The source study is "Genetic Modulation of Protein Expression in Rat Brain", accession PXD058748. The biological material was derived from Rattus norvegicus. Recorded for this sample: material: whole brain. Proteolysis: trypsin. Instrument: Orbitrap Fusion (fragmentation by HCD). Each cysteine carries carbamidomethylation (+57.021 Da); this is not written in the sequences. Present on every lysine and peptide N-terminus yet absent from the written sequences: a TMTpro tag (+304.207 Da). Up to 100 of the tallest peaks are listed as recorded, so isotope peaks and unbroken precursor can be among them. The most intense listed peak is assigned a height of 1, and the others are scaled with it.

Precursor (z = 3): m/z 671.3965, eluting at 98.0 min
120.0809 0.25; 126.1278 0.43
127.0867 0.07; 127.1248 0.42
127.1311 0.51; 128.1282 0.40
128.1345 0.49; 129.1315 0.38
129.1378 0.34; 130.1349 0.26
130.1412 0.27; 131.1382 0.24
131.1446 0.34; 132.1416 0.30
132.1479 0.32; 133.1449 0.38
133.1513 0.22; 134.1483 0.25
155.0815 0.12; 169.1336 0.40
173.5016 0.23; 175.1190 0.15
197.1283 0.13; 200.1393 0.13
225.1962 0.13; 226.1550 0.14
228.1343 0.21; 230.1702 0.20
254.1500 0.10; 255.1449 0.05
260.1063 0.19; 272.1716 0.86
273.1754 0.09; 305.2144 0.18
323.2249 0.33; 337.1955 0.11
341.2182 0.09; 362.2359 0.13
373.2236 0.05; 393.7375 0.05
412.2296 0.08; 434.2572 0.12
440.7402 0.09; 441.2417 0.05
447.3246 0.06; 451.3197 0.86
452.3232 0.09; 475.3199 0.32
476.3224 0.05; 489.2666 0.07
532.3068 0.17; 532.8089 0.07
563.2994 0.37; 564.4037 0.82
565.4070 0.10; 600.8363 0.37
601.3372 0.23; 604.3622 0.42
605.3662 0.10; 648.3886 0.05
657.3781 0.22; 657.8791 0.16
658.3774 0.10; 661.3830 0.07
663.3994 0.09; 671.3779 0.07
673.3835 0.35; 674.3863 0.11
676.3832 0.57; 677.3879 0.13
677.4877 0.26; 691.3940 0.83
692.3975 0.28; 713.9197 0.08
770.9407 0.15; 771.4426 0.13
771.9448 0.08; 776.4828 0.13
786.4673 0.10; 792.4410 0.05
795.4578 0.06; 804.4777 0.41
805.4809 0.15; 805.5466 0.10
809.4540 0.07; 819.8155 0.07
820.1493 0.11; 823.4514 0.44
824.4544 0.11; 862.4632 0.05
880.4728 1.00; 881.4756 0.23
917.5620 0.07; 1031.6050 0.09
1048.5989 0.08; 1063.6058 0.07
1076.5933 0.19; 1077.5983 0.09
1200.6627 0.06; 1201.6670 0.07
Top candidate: EEIFGPVMQILK
Certainty: high
Molecular formula: C81[13C]14H156N16[15N]4O24S | Precursor error: +0.2 ppm | Intensity explained: 54% | Backbone bonds with an ion: 10 of 11 | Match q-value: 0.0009 | Species: Rattus norvegicus | Precursor neutral mass: 2011.168 Da
Marked peaks:
| m/z | ion |
|---|---|
| 120.08 | imm(F) |
| 126.13 | reporter |
| 127.12 | reporter |
| 127.13 | reporter |
| 128.13 | reporter |
| 128.13 | reporter |
| 129.13 | reporter |
| 129.14 | reporter |
| 130.13 | reporter |
| 130.14 | reporter |
| 131.14 | reporter |
| 131.14 | reporter |
| 132.14 | reporter |
| 132.15 | reporter |
| 133.14 | reporter |
| 133.15 | reporter |
| 134.15 | reporter |
| 254.15 | internal GPV |
| 305.21 | tag ion |
| 434.26 | b1 |
| 451.32 | y1 |
| 452.32 | y1 M+1 |
| 563.30 | b2 |
| 564.40 | y2 |
| 565.41 | y2 M+1 |
| 648.39 | a3 |
| 676.38 | b3 |
| 677.39 | b3 M+1 |
| 677.49 | y3 |
| 795.46 | a4 |
| 805.55 | y4 |
| 823.45 | b4 |
| 824.45 | b4 M+1 |
| 862.46 | b5-H2O |
| 880.47 | b5 |
| 881.48 | b5 M+1 |
| 1048.60 | a7 |
| 1076.59 | b7 |
| 1077.60 | b7 M+1 |